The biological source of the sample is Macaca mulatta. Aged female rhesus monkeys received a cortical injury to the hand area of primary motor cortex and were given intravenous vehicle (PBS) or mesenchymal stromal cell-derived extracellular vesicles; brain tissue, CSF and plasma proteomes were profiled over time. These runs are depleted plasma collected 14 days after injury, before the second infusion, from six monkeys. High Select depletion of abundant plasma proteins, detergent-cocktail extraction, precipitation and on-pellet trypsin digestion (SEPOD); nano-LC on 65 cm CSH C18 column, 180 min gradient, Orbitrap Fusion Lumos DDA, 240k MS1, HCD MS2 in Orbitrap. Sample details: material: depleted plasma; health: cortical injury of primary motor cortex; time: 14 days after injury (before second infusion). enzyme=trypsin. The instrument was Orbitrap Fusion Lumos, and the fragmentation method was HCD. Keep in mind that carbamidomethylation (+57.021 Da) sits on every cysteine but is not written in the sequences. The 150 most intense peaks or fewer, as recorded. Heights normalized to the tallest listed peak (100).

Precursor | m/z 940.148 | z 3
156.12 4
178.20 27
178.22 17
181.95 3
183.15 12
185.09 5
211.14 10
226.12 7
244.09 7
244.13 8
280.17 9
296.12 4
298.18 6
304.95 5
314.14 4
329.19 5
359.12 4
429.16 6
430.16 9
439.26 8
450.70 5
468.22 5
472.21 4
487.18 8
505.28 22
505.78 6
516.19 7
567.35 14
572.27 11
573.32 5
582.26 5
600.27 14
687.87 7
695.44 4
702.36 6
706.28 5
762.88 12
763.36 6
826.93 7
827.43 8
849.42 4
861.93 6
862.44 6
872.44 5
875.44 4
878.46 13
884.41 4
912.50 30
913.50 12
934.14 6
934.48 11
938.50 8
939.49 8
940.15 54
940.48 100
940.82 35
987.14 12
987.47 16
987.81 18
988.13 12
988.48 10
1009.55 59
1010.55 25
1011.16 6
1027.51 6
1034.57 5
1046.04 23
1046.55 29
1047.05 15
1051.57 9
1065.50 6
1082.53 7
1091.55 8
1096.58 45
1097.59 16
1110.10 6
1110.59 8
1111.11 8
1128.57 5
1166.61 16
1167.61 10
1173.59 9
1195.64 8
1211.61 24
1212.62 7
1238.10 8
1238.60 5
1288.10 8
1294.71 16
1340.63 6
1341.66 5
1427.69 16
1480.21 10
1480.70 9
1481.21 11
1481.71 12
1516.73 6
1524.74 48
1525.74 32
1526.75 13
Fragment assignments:
ion	m/z
PI-CO internal	183.15
PS internal	185.09
PI internal	211.14
DQ internal	244.09
DK internal	244.13
y3	329.19
DQD internal	359.12
PSED internal	429.16
b4	430.16
PIID internal	439.26
b5	487.18
y9++	505.28
y9++ iso1	505.78
PSEDS internal	516.19
PIIDK internal	567.35
a6	572.27
y5	573.32
b6-H2O	582.26
b6	600.27
b13-NH3++	687.87
y6	702.36
y14++	762.88
y15++	826.93
y15++ iso1	827.43
b16++	861.93
b16++ iso1	862.44
y16-H2O++	875.44
y8	912.50
y8 iso1	913.50
prec-H2O+++	934.14
prec-NH3+++	934.48
b9	938.50
prec+++	940.15
prec+++ iso1	940.48
prec+++ iso2	940.82
y9	1009.55
y9 iso1	1010.55
b10-NH3	1034.57
y19++	1046.04
y19++ iso1	1046.55
y19++ iso2	1047.05
b10	1051.57
y10	1096.58
y10 iso1	1097.59
y20++	1110.10
y20++ iso1	1110.59
b11	1166.61
b11 iso1	1167.61
y11	1211.61
y11 iso1	1212.62
b12	1294.71
y12	1340.63
y13	1427.69
y14	1524.74
y14 iso1	1525.74
y14 iso2	1526.75
Matches:
1. ADQDGLKPIIDKPSEDSPPLEMLGPR (99%)
Mods: none
Matched intensity: 72%
Bonds covered: 17 of 25
Protein match: Inter-alpha-trypsin inhibitor heavy chain H1 (ITIH1, F7GAT9)
Protein positions: 615-640
Organism: Macaca mulatta
Measured neutral mass: 2817.422 Da
Termini: one end was not made by the enzyme
Order not fixed by the main ion series: A1-D4, P8-I9, P19-L20, M22-L23, G24-R26